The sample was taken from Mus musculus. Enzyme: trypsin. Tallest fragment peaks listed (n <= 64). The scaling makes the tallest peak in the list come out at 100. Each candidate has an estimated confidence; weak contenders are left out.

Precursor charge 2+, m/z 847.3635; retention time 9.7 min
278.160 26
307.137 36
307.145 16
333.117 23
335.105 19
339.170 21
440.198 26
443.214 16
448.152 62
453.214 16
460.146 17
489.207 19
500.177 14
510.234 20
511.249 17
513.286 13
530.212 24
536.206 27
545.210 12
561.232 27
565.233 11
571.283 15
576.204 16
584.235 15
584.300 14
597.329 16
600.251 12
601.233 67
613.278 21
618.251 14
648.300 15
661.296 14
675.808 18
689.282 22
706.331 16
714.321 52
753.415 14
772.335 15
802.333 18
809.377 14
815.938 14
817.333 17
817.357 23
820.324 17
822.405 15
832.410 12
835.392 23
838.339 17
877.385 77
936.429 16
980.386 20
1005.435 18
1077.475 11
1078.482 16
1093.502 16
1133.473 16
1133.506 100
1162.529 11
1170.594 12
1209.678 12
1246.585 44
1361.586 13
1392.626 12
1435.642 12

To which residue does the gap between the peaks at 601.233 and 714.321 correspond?
Delta = 113.088; match: leucine or isoleucine (L/I) (residue mass 113.084).

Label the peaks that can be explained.
601.23 is y5 | 714.32 is y6 | 877.39 is y7 | 1005.44 is y8 | 1133.51 is y10 | 1246.59 is y11 | 333.12 is b3 | 448.15 is b4 | 561.23 is b5 | 618.25 is b6 | 689.28 is b7 | 817.36 is b8 | 1093.50 is b10 | 600.25 is b6-H2O | 661.30 is a7

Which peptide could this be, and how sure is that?
C[Carbamidomethyl]TADLGAQYITC[Carbamidomethyl]SPH
Conf.: 99%
Other candidates: -

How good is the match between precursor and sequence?
theoretical_mz=847.3691; error=-6.6 ppm.

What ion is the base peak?
What appears at m/z 1133.506 is y10, namely the last 10 residues (GAQYITCSPH), charge 1+.